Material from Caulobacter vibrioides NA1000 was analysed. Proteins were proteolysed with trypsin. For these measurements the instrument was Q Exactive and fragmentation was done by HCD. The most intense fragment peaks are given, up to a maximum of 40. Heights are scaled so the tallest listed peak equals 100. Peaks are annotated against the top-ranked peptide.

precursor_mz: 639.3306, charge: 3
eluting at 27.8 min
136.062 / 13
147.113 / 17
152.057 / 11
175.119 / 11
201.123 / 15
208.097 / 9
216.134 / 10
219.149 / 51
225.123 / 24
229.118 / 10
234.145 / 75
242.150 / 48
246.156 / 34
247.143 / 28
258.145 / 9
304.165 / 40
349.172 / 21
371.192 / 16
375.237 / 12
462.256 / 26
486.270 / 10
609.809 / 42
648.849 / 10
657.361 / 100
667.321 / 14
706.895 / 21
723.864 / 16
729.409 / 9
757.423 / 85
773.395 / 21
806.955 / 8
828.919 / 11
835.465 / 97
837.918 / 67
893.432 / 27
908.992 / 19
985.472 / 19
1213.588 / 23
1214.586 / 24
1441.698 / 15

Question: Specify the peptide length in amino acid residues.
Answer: Peptide length = 16 residues.

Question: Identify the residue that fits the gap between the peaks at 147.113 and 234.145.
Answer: The observed gap, 87.032, agrees with the residue mass of serine (S), 87.032.

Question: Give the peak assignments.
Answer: 147.11 y1+; 216.13 y2-H2O+; 225.12 b2-NH3+; 234.15 y2+; 242.15 b2+; 349.17 y3+; 371.19 b3+; 462.26 y4+; 609.81 y10++; 667.32 y11++; 723.86 y12++; 773.40 y13++; 828.92 y14-H2O++; 837.92 y14++; 893.43 y15-NH3++

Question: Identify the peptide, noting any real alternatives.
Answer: LQEVIDARDLWDIDSK
Match probability: 0.99

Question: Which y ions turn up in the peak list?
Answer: y1, y2, y3, y4, y10, y11, y12, y13 and y14.

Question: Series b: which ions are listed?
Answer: b2 and b3.

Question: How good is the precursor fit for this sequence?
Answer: Theory gives m/z 639.3302; the error is then +0.7 ppm.